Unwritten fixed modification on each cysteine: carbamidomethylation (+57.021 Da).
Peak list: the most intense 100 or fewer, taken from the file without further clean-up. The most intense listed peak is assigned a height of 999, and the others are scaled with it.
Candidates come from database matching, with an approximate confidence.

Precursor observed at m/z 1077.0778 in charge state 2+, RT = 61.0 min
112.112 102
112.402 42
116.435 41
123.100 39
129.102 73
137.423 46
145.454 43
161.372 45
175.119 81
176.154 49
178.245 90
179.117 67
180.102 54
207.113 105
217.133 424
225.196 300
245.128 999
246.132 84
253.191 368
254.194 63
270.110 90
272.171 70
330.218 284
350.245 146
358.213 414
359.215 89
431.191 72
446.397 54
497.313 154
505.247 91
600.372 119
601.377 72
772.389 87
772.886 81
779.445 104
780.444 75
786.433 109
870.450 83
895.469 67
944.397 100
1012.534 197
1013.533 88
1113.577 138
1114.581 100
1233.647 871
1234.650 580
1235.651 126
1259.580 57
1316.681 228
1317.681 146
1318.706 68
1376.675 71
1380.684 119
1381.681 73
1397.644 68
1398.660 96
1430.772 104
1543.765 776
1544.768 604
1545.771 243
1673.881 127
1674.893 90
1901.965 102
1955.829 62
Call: [+26.0157]-LLPFIPAFDTPEGEPLKDK, probability 0.35
Measured neutral mass: 2152.141 Da
Matched peaks:
y5: 600.372
y7: 786.433
y9: 1012.534
y10: 1113.577
y14: 1543.765
y14++: 772.389
b2: 253.191
b3: 350.245
b4: 497.313
y1-H2O: 129.102
a1: 112.112
a2: 225.196
int. LPF: 358.213
int. PAFD: 431.191
b2 13C: 254.194
int. LPF 13C: 359.215
y5 13C: 601.377
y14++ 13C: 772.886
y9 13C: 1013.533
y10 13C: 1114.581
y14 13C: 1544.768
y14 13C2: 1545.771

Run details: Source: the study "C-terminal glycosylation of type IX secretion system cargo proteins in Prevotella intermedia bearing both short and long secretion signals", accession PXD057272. Sample from Prevotella intermedia ATCC 25611 = DSM 20706. Conditions of this sample: strain: ATCC 25611; medium: brain-heart infusion and tryptic soy broth with hemin, vitamin K and cysteine; time: 24 h growth. The enzyme used for digestion was trypsin. Instrument of acquisition: Orbitrap Fusion Lumos.